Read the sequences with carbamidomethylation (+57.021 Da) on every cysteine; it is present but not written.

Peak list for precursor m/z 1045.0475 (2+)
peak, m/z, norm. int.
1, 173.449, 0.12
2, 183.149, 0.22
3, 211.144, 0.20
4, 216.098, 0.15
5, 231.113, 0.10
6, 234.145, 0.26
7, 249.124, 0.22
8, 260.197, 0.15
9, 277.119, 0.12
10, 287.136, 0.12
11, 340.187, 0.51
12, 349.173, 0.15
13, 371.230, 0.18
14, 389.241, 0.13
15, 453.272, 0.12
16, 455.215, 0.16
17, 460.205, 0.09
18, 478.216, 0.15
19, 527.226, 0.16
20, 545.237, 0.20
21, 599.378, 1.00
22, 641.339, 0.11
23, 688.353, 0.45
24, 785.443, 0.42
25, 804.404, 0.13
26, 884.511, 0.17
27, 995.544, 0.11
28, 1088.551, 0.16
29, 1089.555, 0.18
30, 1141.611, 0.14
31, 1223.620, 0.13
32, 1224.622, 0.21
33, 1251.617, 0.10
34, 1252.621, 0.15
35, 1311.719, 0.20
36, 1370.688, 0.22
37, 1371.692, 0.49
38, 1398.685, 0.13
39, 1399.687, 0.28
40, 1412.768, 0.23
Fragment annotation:
* 249.124 = a(2)+
* 260.197 = y(2)+
* 277.119 = b(2)+
* 287.136 = int(ANT)
* 340.187 = int(EPI)
* 371.230 = y(3)-H2O+
* 389.241 = y(3)+
* 453.272 = int(PIEI)
* 545.237 = b(5)-H2O+
* 599.378 = y(5)+
* 785.443 = y(7)+
* 884.511 = y(8)+
* 995.544 = y(9)-NH3+
* 1141.611 = y(10)+
* 1311.719 = y(12)+
* 1412.768 = y(13)+
Peptide candidates:
1. EFANTLTGLEQVGEPIEIK as its M+1 isotope	probable, 90%
Modifications: none
Theoretical neutral mass: 2087.0787 Da
Intensity explained: 47%
Backbone bonds with an ion: 9 of 18
Neutral mass: 2088.080 Da (M+1 peak)
Order not shown by the fragments: E1-F2, A3-L6, G8-L9, E10-Q11, G13-E14, P15-I16, I18-K19
Another precursor seems to contribute: RDGGAIAYLGNYFPLEDSK, 2+, precursor 1043.52. Ions: y(2)+ 234.145, y(3)+ 349.173, y(4)+ 478.216, b(7)+ 641.339, y(6)+ 688.353, b(8)+ 804.404, b(11)+ 1088.551, b(12)+ 1251.617, b(13)+ 1398.685

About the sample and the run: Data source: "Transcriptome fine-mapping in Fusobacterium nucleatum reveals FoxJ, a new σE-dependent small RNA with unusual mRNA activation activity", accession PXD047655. The sample was prepared from Fusobacterium nucleatum subsp. nucleatum ATCC 23726. Proteins were digested with trypsin. Instrument used: Orbitrap Fusion. Fragmentation used: HCD.